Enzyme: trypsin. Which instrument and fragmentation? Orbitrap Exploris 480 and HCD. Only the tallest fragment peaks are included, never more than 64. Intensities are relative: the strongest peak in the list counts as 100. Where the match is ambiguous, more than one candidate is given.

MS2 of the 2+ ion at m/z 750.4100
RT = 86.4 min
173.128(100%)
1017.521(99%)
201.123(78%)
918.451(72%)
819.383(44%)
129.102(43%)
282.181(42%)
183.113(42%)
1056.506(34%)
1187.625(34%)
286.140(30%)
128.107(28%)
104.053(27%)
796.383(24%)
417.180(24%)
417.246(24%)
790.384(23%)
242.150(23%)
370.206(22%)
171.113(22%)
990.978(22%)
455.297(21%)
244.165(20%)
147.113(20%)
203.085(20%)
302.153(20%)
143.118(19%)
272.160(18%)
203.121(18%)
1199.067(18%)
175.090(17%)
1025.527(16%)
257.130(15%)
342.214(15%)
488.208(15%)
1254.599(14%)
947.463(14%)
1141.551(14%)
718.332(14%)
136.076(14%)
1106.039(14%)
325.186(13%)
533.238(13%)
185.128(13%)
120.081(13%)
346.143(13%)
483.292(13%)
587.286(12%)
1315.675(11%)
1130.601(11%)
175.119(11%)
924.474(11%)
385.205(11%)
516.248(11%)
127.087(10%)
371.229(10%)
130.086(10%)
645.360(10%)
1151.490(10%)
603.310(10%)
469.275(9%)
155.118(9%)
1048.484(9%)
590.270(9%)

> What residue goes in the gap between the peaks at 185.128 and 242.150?
With a residue mass of 57.021, glycine (G) matches the gap of 57.022.

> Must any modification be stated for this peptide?
No, there is none to report.

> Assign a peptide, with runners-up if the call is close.
LAGAGIVVTDDEALR 99%

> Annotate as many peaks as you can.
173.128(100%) unknown
1017.521(99%) y9+
201.123(78%) unknown
918.451(72%) y8+
819.383(44%) y7+
129.102(43%) unknown
282.181(42%) unknown
183.113(42%) unknown
1056.506(34%) unknown
1187.625(34%) y11+
286.140(30%) unknown
128.107(28%) unknown
104.053(27%) unknown
796.383(24%) unknown
417.180(24%) unknown
417.246(24%) unknown
790.384(23%) unknown
242.150(23%) b3+
370.206(22%) b5+
171.113(22%) unknown
990.978(22%) unknown
455.297(21%) a6+
244.165(20%) unknown
147.113(20%) unknown
203.085(20%) unknown
302.153(20%) unknown
143.118(19%) unknown
272.160(18%) unknown
203.121(18%) unknown
1199.067(18%) unknown
175.090(17%) unknown
1025.527(16%) unknown
257.130(15%) unknown
342.214(15%) y3-NH3+
488.208(15%) unknown
1254.599(14%) unknown
947.463(14%) unknown
1141.551(14%) unknown
718.332(14%) y6+
136.076(14%) unknown
1106.039(14%) unknown
325.186(13%) unknown
533.238(13%) unknown
185.128(13%) b2+
120.081(13%) unknown
346.143(13%) unknown
483.292(13%) b6+
587.286(12%) unknown
1315.675(11%) y13+
1130.601(11%) y10+
175.119(11%) y1+
924.474(11%) unknown
385.205(11%) unknown
516.248(11%) unknown
127.087(10%) unknown
371.229(10%) unknown
130.086(10%) unknown
645.360(10%) unknown
1151.490(10%) unknown
603.310(10%) y5+
469.275(9%) unknown
155.118(9%) unknown
1048.484(9%) unknown
590.270(9%) unknown
Apparently also in the isolation window: VTVAMVDAVMSGKEPEVNDTKTYDNGVK (4+, m/z 750.12): y1+ 147.113, b2+ 201.123, b4+ 371.229, y4+ 417.246, y7+ 796.383, y8+ 924.474, y9+ 1025.527, y11+ 1254.599